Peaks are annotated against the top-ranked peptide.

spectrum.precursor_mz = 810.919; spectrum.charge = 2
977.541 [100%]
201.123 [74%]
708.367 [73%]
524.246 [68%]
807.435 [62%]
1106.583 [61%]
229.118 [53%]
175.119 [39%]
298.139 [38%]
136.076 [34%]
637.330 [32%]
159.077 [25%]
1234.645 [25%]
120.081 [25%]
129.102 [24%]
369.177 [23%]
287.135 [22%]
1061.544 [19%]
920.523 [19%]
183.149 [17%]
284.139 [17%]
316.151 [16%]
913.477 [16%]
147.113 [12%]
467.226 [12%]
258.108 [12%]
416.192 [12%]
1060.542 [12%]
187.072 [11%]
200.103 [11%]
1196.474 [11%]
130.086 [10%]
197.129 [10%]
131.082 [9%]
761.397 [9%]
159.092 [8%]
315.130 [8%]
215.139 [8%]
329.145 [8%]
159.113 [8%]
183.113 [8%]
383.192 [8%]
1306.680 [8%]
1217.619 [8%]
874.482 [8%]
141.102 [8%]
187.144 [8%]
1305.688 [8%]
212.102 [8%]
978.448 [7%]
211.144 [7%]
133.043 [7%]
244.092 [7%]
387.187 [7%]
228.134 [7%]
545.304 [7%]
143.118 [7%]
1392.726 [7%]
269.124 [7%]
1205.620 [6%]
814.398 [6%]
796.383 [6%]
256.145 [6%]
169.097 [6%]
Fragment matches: {"internal-SA-CO": 131.082, "imm Y": 136.076, "internal-SA": 159.077, "y1": 175.119, "internal-EG": 187.072, "internal-AQ": 200.103, "a2": 201.123, "b2": 229.118, "internal-QE": 258.108, "y2-NH3": 287.135, "b3-H2O": 298.139, "internal-QEG": 315.130, "b3": 316.151, "internal-AQE": 329.145, "b4-H2O": 369.177, "b4": 387.187, "y3": 467.226, "y4": 524.246, "y5": 637.330, "y6": 708.367, "b8-H2O": 796.383, "y7": 807.435, "b8": 814.398, "y8": 920.523, "y9": 977.541, "y10": 1106.583, "y11-NH3": 1217.619, "y11": 1234.645, "y12": 1305.688, "y12 iso1": 1306.680}
Putative peptide: DLSAQEGLVAIGYER (99%)
PTMs: none
Formula: C70H113N19O25
Bond coverage: 12 of 14
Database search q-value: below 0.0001

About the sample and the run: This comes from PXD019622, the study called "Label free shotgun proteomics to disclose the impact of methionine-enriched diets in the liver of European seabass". Taxon: Dicentrarchus labrax. The sample: material: liver; time: 85 days of feeding. The digest was prepared with trypsin. Source instrument: Q Exactive.